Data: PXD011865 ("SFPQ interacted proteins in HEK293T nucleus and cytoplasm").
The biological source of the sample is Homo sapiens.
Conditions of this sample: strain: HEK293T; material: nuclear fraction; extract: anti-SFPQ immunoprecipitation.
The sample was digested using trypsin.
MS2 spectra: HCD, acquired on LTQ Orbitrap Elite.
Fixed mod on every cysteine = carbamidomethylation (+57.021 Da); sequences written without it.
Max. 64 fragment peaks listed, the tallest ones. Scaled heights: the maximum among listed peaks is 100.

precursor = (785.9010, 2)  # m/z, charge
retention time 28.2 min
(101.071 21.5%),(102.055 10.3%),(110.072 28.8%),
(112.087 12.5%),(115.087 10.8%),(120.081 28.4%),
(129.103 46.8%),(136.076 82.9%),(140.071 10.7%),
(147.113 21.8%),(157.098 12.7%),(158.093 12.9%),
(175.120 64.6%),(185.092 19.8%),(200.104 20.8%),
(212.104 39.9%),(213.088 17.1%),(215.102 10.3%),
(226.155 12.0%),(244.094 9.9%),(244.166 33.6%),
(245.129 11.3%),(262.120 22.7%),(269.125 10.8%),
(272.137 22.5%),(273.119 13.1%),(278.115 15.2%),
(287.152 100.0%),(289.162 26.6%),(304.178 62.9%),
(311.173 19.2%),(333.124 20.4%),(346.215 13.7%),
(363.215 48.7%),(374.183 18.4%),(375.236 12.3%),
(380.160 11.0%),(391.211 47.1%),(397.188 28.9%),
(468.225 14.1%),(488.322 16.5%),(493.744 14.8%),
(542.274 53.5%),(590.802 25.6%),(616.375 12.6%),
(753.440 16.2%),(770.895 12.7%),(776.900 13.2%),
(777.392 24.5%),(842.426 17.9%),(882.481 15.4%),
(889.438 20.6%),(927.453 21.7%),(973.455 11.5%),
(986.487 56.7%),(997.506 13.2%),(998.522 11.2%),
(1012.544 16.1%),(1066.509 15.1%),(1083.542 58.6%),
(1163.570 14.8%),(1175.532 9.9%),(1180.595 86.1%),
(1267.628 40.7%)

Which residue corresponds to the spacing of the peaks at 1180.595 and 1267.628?
The match is serine (S): gap 87.033, residue mass 87.032.

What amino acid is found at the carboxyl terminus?
R, that is, arginine.

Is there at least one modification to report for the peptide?
The answer is no.

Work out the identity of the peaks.
imm Q 101.071, imm R-NH3 112.087, imm F 120.081, internal SP-CO 157.098, y_1-NH3 158.093, y_1 175.120, internal SP 185.092, y_2-NH3 272.137, b_2-NH3 287.152, y_2 289.162, b_2 304.178, a_3 363.215, b_3-NH3 374.183, b_3 391.211, y_9^2 493.744, y_10^2 542.274, y_11^2 590.802, parent-H2O^2 776.900, parent-NH3^2 777.392, y_8 889.438, b_9 927.453, y_9 986.487, y_10-NH3 1066.509, y_10 1083.542, y_11-NH3 1163.570, y_11 1180.595, y_12 1267.628

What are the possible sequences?
FRSPPPGMGLNQNR, 0.99

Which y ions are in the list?
y1, y2, y8, y9, y10, y11 and y12.

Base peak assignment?
Peak at m/z 287.152, assigned b_2-NH3: the first 2 residues (FR), charge 1+ after loss of ammonia.

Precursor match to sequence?
With a calculated m/z of 785.8990, the error comes to +2.6 ppm.